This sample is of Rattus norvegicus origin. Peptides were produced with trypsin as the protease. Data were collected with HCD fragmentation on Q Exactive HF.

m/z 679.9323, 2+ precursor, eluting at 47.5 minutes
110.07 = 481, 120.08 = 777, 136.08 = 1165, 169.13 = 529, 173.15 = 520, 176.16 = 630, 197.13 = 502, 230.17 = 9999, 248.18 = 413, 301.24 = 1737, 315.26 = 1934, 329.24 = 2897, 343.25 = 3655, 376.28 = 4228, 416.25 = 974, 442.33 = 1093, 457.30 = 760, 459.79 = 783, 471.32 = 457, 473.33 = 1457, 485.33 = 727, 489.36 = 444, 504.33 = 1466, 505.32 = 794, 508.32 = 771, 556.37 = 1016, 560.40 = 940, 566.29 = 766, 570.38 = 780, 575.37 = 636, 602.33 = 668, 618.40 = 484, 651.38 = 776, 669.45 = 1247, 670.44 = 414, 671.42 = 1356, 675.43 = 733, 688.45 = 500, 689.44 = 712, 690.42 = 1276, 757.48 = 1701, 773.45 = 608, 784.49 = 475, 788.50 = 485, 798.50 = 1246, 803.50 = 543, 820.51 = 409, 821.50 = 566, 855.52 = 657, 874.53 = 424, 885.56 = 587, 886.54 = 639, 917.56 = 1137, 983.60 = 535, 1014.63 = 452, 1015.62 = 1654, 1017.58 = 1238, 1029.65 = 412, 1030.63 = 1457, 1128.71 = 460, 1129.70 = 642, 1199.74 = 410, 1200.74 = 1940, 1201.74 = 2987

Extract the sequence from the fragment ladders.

Precursor m/z 679.9323 at 2+ works out to 1357.850 Da neutral mass.

y series, reading in from the C-terminus, initial value water plus a proton (19.018):
y1 376.28: +357.26 = K(+229.16)
y2 504.33: +128.05 = Q
y3 575.37: +71.04 = A
y4 688.45: +113.08 = L/I
y5 874.53: +186.08 = W
Whole peptide (MH+) minus the last y ion: 484.33 = a gap, perhaps R + V, after taking off the terminal +229.16

b ladder, starting at 1.007 for a proton, read from the N-terminus:
b1 343.25: +342.24 = L/I with the terminal +229.16
b3 485.33: +142.08 = perhaps A + A
b4 671.42: +186.09 = W
b5 784.49: +113.07 = L/I
b6 855.52: +71.03 = A
From the last b ion to the whole peptide (MH+ - H2O): 485.33 = a gap, perhaps K(+229.16) + Q

So far the sequence reads [+229.1629]-L[142.08]WLAQK[+229.1629], with masses in place of the unread parts. L stands for leucine or isoleucine, which have the same mass.

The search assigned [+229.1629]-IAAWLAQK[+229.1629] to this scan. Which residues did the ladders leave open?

Gap 142.08 -> AA (142.074)
Its calculated mass is 1357.849 Da, and the precursor gives 1357.850.

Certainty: highly likely, 90%
Peak annotations: cleaved tag at 230.17, a1 at 315.26, b1 at 343.25, y1 at 376.28, b3 at 485.33, y2 at 504.33, y3 at 575.37, y4-18 at 670.44, b4 at 671.42, y4 at 688.45, b5 at 784.49, b6 at 855.52, y5 at 874.53, b7 at 983.60
Looks chimeric with: [+229.1629]-VLNLWQK[+229.1629], 2+, precursor 679.93. Ions: b2 at 442.33, b3 at 556.37, b4 at 669.45, y4 at 803.50, y6 at 1030.63